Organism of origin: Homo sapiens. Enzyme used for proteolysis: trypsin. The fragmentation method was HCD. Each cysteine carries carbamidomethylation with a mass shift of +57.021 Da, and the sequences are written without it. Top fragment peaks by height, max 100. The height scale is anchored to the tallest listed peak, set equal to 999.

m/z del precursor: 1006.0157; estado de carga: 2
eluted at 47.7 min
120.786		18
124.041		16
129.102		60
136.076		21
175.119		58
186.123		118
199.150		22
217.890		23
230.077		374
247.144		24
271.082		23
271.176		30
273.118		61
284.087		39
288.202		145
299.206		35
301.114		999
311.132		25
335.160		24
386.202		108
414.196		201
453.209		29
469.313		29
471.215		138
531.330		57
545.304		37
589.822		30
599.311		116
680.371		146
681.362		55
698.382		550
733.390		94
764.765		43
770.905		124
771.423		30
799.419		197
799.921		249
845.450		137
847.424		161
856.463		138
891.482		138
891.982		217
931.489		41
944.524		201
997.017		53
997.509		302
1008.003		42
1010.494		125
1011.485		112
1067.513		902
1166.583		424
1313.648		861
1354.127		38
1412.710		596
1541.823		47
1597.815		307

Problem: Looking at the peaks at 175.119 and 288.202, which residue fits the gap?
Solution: Measured gap 113.083 versus residue mass 113.084: a match to leucine or isoleucine (L/I).

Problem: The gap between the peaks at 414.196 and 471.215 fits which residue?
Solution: A difference of 57.019 is observed; it matches glycine (G), residue mass 57.021.

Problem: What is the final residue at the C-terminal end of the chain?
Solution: R (arginine).

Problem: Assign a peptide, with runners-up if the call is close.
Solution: NDAIGKVFVGYNSTGAELR (99%)

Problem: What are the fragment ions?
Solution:
136.076 imm. Y
175.119 y1
186.123 internal-GK
230.077 b2
247.144 internal-VF
271.176 y2-NH3
273.118 a3
284.087 b3-NH3
288.202 y2
299.206 internal-IGK
301.114 b3
386.202 a4
414.196 b4
453.209 b5-H2O
471.215 b5
545.304 y5
599.311 b6
680.371 b7-H2O
681.362 b7-NH3
698.382 b7
733.390 y7
770.905 y14++
799.419 y15++
799.921 y15++ isotope
845.450 b8
847.424 y8
891.482 y17++
891.982 y17++ isotope
944.524 b9
997.017 prec-H2O++
997.509 prec-NH3++
1010.494 y9
1067.513 y10
1166.583 y11
1313.648 y12
1412.710 y13
1597.815 y15

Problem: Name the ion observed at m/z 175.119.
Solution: For m/z 175.119, the assignment is y1: the last residue (R), charge 1+.

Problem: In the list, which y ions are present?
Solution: y1, y2, y5, y7, y8, y9, y10, y11, y12, y13, y14, y15 and y17.

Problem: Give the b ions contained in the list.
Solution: b2, b3, b4, b5, b6, b7, b8 and b9.

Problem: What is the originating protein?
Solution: Synaptotagmin-1 (SYT1, P21579), residues 371 to 389.